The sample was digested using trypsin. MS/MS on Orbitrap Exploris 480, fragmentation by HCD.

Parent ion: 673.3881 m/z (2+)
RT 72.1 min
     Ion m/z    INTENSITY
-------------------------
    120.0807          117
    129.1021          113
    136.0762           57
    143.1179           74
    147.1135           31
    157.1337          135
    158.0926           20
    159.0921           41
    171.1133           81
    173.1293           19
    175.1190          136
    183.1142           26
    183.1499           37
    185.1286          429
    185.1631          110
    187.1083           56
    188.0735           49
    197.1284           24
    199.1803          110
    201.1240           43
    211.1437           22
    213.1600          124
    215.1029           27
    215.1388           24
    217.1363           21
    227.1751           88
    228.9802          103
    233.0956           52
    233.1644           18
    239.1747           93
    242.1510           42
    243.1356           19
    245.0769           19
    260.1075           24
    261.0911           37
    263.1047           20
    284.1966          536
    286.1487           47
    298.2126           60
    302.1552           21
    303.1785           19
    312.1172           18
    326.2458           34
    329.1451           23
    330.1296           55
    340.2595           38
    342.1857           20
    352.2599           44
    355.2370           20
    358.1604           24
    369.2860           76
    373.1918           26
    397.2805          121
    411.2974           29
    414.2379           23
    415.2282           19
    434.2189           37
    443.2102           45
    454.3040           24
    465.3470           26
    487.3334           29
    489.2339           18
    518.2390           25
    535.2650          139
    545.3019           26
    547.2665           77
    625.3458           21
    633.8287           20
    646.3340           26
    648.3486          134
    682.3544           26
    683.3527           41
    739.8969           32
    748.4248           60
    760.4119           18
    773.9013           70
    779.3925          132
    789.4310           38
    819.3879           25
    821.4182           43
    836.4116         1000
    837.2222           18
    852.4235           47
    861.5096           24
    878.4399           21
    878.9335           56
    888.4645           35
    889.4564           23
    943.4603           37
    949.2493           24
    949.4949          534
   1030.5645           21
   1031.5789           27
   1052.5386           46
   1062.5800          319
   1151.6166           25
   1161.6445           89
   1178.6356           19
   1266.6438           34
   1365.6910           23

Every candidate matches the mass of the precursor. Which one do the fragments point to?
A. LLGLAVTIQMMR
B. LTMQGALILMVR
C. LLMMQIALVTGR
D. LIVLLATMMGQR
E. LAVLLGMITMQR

E, that is, LAVLLGMITMQR. Number of matched b and y ions: 7 for A, 2 for B, 2 for C, 4 for D and 13 for E.

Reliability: 99%
Peak assignments: 836.41 -> y7; 284.20 -> b3; 949.49 -> y8; 185.13 -> b2; 1062.58 -> y9; 535.27 -> y4; 175.12 -> y1; 157.13 -> a2; 648.35 -> y5; 779.39 -> y6; 213.16 -> internal VL; 397.28 -> b4; 199.18 -> internal LL-CO; 185.16 -> internal VL-CO; 1161.64 -> y10; 227.18 -> internal LL; 171.11 -> internal AV; 369.29 -> a4; 143.12 -> internal AV-CO; 233.10 -> internal TM; 286.15 -> y2-NH3; 434.22 -> y3; 326.25 -> internal VLL; 518.24 -> y4-NH3; 819.39 -> y7-NH3; 260.11 -> internal MQ; 197.13 -> internal IT-H2O; 215.14 -> internal IT; 302.16 -> internal LGM; 158.09 -> y1-NH3; 303.18 -> y2